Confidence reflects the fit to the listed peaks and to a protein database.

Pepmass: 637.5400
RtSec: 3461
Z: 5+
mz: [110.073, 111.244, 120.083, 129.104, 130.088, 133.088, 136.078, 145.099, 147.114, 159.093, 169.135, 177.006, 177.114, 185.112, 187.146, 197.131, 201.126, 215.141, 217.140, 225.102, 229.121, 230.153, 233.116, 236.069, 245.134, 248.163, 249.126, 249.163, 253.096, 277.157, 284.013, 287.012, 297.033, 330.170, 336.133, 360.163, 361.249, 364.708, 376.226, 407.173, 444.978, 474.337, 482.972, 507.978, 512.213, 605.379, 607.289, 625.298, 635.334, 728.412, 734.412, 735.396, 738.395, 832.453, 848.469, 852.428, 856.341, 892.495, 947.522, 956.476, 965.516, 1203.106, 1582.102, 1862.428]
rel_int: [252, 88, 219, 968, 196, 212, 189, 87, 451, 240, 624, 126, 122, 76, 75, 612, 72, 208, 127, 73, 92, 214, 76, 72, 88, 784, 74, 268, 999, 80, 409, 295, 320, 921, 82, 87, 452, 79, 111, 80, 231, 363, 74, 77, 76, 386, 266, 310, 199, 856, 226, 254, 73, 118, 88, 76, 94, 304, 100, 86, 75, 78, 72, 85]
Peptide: AQ[Deamidated]VYLC[Carbamidomethyl]NRPLWLKFHRHQTEMIITK
Posterior probability: 0.35
Close rivals: AQVYLC[Carbamidomethyl]N[Deamidated]RPLWLKFHRHQTEMIITK (0.25); AQVYLC[Carbamidomethyl]NRPLWLKFHRHQ[Deamidated]TEMIITK (0.15); AQVYLC[Carbamidomethyl]NRPLWLKFHRHQTEMIITK at M+1 (0.10)
Observed mass: 3182.664 Da
Fragment annotation for the first candidate: y1 at 147.11, y2 at 248.16, y3 at 361.25, y4 at 474.34, y5 at 605.38, y6 at 734.41, y1-H2O at 129.10, y1-NH3 at 130.09, y2-H2O at 230.15, internal VYL at 376.23, imm(H) at 110.07, imm(F) at 120.08, imm(Y) at 136.08, imm(W) at 159.09

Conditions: Source organism: Homo sapiens. Digest: trypsin. Fragmentation method: HCD.